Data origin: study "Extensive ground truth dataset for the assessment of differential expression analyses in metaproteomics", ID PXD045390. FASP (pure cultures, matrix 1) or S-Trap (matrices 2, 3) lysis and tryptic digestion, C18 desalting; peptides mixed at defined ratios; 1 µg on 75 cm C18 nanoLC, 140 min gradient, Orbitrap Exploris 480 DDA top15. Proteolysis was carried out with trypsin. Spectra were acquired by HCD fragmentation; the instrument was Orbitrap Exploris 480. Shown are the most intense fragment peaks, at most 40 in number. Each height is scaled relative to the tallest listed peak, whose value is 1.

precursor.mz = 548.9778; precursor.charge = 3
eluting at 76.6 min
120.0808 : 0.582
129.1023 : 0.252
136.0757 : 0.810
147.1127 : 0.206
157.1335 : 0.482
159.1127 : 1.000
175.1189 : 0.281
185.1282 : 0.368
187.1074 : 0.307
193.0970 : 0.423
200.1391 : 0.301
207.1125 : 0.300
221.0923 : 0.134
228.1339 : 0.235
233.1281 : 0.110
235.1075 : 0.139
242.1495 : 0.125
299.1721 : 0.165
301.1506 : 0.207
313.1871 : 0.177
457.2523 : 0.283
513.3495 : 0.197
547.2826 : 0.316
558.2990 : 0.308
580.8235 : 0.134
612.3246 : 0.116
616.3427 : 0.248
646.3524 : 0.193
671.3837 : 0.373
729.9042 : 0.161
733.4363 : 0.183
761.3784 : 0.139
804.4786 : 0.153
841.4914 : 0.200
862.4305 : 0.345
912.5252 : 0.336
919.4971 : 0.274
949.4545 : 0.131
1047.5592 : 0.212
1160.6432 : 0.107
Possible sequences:
1. SVNIALQDAGYPLKR [90%]
Elemental formula: C73H121N21O22 | Calculated mass: 1643.8995 Da | Backbone bonds with an ion: 10 of 14 | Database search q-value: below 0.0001 | Residues whose order the peaks leave open: S1-V2, G10-Y11, P12-K14
Peak annotations:
| m/z | ion |
|---|---|
| 159.1127 | a2 |
| 136.0757 | imm(Y) |
| 193.0970 | internal GY-CO |
| 187.1074 | b2 |
| 200.1391 | y3-NH3(2+) |
| 175.1189 | y1 |
| 919.4971 | y8 |
| 616.3427 | y11(2+) |
| 228.1339 | internal NI |
| 1047.5592 | y9 |
| 301.1506 | b3 |
| 513.3495 | y4 |
| 733.4363 | y6 |
| 299.1721 | internal NIA |
| 729.9042 | y13(2+) |
| 804.4786 | y7 |
| 221.0923 | internal GY |
| 580.8235 | y10(2+) |
| 242.1495 | internal LQ |
| 1160.6432 | y10 |
Looks chimeric with: AIAGLLTPAGGR [z=2] - b2 185.1282, b4 313.1871, y5 457.2523, y6 558.2990, y7 671.3837, y9 841.4914, y10 912.5252